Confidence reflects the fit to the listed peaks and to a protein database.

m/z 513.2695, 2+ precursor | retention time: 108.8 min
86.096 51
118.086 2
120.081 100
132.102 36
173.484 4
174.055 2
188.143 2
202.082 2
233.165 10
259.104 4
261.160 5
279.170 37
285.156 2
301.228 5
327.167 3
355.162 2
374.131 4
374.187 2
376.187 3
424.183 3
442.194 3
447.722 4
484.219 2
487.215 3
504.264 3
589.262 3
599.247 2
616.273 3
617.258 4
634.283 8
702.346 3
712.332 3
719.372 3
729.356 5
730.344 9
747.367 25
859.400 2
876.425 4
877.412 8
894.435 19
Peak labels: 132.102 y1, 279.170 y2, 261.160 b2, 376.187 b3, 634.283 b6, 747.367 b7, 894.435 b8, 616.273 b6-H2O, 617.258 b6-NH3, 729.356 b7-H2O, 730.344 b7-NH3, 876.425 b8-H2O, 877.412 b8-NH3, 233.165 a2, 719.372 a7, 504.264 precursor-H2O^2, 202.082 internal SN, 259.104 internal SNG, 285.156 internal NGL, 374.131 internal DSNG, 86.096 imm. L/I, 120.081 imm. F
Interpretation: FLDSNGLFL 98%
Modifications: none | Molecular formula: C49H72N10O14 | Mass error: +1.5 ppm | Bond coverage: 5 of 8 | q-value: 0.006 | From protein: Ceroid-lipofuscinosis neuronal protein 6 (CLN6, Q9NWW5) | Location: 254-262 | Observed mass: 1024.524 Da | Residues whose order the peaks leave open: F1-L2, S4-G6

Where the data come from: The sample was obtained from Homo sapiens. Sample details: run type: fraction series; strain: SK-N-MC expressing HLA-A*02:01; material: cells; health: Ewing sarcoma; treatment: interferon gamma; dose: 100 IU/mL; time: 24 h; extract: HLA class I peptides (bb7.2 immunoprecipitation); fraction: 7. The spectra come from peptides that were not subjected to protease digestion. Precursors were fragmented using HCD; instrument: Orbitrap Fusion.